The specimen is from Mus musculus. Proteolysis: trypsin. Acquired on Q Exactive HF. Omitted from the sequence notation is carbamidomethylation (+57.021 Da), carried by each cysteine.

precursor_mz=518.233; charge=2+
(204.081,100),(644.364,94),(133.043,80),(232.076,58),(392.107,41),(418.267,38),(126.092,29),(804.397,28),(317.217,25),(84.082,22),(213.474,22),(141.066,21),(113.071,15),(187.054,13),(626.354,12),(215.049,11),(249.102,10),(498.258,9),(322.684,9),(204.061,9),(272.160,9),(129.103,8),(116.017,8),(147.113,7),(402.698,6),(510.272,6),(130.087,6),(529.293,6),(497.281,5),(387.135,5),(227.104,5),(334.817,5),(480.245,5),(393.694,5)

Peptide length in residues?
It contains 8 residues.

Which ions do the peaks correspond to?
147.113 y1 +K
317.217 y2 +K[Acetyl]
418.267 y3 +T
644.364 y5 +PE
322.684 y5 2+
804.397 y6 +C
402.698 y6 2+
232.076 b2 +CA
392.107 b3 +C
129.103 y1-H2O
130.087 y1-NH3
626.354 y5-H2O
393.694 y6-H2O 2+
133.043 a1
204.081 a2
227.104 internal-PE
272.160 internal-TK[Acetyl]
387.135 internal-CPE
498.258 internal-PETK[Acetyl]
84.082 K-NH3 immonium
126.092 K(ac)-NH3 immonium

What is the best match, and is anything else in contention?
{"CACPETK[Acetyl]K": "99%"}